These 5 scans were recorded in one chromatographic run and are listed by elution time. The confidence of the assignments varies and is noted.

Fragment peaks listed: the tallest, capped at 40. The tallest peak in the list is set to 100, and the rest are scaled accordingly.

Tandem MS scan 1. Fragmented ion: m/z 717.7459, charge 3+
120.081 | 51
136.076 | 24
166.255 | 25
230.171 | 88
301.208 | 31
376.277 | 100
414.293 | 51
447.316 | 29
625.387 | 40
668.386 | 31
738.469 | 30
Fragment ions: 376.277 y1+, 230.171 intact tag, 120.081 imm. F, 414.293 b2+, 625.387 b4+, 301.208 b1+, 668.386 y3+, 738.469 b5+, 136.076 imm. Y
ID: (+229.16)-AIPNLIFNIEQYEK(+229.16) picked at isotope +1 (90%)

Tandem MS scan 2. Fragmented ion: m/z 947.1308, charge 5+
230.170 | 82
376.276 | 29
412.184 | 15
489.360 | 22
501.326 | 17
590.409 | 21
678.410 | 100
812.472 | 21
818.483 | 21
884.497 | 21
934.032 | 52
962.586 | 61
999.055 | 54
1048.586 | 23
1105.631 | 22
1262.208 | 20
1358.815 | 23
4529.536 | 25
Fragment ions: 678.410 b8++, 230.170 intact tag, 962.586 y7+, 999.055 b14++, 376.276 y1+, 1048.586 b15++, 489.360 y2+, 812.472 b6+, 590.409 y3+, 501.326 b3+, 412.184 PGQE internal
ID: (+229.16)-VATPVDWK(+229.16)PGQEVMVIPSLSDEEANK(+229.16)LFPAGFTLK(+229.16) picked at isotope +1 (75%); or (+229.16)-VATPVDWK(+229.16)PGQEVMVIPSLSDEEAN(+0.98)K(+229.16)LFPAGFTLK(+229.16) (10%)
Deamidation and a 13C precursor both add about 1 Da.

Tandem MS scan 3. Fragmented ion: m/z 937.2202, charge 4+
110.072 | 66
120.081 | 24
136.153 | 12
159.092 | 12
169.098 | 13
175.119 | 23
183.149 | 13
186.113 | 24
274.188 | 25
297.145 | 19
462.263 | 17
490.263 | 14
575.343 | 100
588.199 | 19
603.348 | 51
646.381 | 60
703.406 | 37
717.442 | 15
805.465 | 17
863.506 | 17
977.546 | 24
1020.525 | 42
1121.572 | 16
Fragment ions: 575.343 b3+, 110.072 imm. H, 646.381 b4+, 603.348 y5+, 1020.525 b8+, 703.406 b5+, 274.188 y2+, 977.546 y8+, 120.081 imm. F, 175.119 y1+, 588.199 PMEDD internal, 863.506 y7+, 462.263 b2+, 1121.572 b9+, 490.263 y4+
ID: (+229.16)-MTIAGTTDTPTEVTAHPIPMEDDINFILSEVR picked at isotope +2 (90%)

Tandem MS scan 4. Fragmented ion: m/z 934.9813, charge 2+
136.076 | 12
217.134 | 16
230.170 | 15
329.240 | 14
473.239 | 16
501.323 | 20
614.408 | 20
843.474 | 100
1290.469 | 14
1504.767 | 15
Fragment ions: 843.474 b6+, 614.408 b4+, 501.323 b3+, 473.239 DPFI internal, 230.170 intact tag, 329.240 b1+, 136.076 imm. Y
ID: (+229.16)-VTAINDPFIDLQYM (90%)

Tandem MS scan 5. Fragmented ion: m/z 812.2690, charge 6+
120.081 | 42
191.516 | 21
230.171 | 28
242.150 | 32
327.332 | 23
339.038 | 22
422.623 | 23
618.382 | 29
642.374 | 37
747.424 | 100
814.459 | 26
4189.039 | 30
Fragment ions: 747.424 b5+, 120.081 imm. F, 642.374 y3+, 242.150 IQ internal, 618.382 b4+, 230.171 intact tag, 814.459 y5+
ID: (+229.16)-FLAGEFTTPEFIQTLVIALQMVTADIETIQMTASLATHEK(+229.16) picked at isotope +1 (55%)

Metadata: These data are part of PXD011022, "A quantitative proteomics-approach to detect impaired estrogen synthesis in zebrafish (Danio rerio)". Sample source (organism): Danio rerio. Recorded for this sample: material: testis; time: 21 days exposure. The sample was digested using trypsin. Acquisition was done on Q Exactive.